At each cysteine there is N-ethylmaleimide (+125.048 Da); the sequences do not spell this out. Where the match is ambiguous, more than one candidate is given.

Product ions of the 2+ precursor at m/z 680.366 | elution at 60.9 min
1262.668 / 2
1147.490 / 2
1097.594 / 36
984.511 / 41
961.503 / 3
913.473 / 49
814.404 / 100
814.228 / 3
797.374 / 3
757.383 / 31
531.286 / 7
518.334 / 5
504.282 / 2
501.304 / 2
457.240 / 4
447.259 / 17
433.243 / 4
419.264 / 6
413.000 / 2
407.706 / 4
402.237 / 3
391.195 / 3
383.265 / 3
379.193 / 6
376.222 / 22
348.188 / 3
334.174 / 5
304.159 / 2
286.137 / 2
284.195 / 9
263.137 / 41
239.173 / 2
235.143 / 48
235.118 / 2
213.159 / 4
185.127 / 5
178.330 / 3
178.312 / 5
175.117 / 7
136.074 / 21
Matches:
1) YVLAVGPENLER, probability 0.99
Modified residues: none; Molecular formula: C61H98N16O19; Calculated mass: 1358.7194 Da; Measured neutral mass: 1358.717 Da
Fragment ions: imm Y (136.074), y1+ (175.117), int(LA) (185.127), int(VL) (213.159), a2+ (235.143), b2+ (263.137), int(VLA) (284.195), y2+ (304.159), b3+ (376.222), y6++ (379.193), int(VLAV) (383.265), y7++ (407.706), a4+ (419.264), b4+ (447.259), y8++ (457.240), y4+ (531.286), y6+ (757.383), y7-NH3+ (797.374), y7+ (814.404), y8+ (913.473), y9+ (984.511), y10+ (1097.594)

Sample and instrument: Organisms in this study: Yarrowia lipolytica and Rhodotorula toruloides. Sample details: strain: IFO0880; material: cells; method: label-free data-dependent acquisition, Orbitrap Fusion Lumos. Proteolysis: trypsin. Frag. method: HCD.